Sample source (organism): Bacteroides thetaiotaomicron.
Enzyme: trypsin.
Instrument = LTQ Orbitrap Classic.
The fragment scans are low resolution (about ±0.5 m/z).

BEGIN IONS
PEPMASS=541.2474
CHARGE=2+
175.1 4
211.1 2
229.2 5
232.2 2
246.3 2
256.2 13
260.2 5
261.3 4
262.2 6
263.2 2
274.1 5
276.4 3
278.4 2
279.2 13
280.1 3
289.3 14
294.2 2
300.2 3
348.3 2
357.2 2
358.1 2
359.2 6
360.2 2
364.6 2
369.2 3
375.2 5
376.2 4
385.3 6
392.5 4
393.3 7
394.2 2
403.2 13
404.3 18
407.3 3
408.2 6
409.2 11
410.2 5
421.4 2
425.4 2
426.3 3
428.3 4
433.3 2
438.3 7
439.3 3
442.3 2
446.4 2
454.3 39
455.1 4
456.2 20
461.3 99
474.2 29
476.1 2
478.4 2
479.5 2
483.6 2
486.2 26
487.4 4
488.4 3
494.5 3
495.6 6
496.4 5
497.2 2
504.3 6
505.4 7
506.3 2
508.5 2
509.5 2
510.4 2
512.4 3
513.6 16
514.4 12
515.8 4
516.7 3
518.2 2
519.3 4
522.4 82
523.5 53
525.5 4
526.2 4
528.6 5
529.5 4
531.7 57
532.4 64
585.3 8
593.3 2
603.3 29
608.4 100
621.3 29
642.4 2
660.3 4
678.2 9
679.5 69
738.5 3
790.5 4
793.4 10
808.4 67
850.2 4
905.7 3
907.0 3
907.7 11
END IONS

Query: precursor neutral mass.
In daltons, 1080.480, from (m/z − 1.00728) × 2.

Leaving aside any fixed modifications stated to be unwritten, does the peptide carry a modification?
None to report.

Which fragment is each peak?
mz,ion
232.2,y2 +GR
289.3,y3 +G
404.3,y4 +D
461.3,y5 +G
608.4,y6 +F
679.5,y7 +A
808.4,y8 +E
454.3,y9++ +V
403.2,b4
474.2,b5 +A
621.3,b6 +F
678.2,b7 +G
793.4,b8 +D
256.2,b3-H2O
385.3,b4-H2O
456.2,b5-H2O
603.3,b6-H2O
375.2,a4
907.7,y9 or b10
532.4,prec-H2O++

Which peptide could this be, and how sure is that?
SSVEAFGDGGR (99%)

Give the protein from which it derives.
DUF4980 domain-containing protein (K0H07_23625, A0AAW4Z7A5), residues 564 to 574 (shared; other genes: 9).

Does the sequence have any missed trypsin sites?
The peptide contains none.

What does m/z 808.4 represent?
The peak at m/z 808.4 is assigned to y8, which represents the last 8 residues (EAFGDGGR), charge 1+.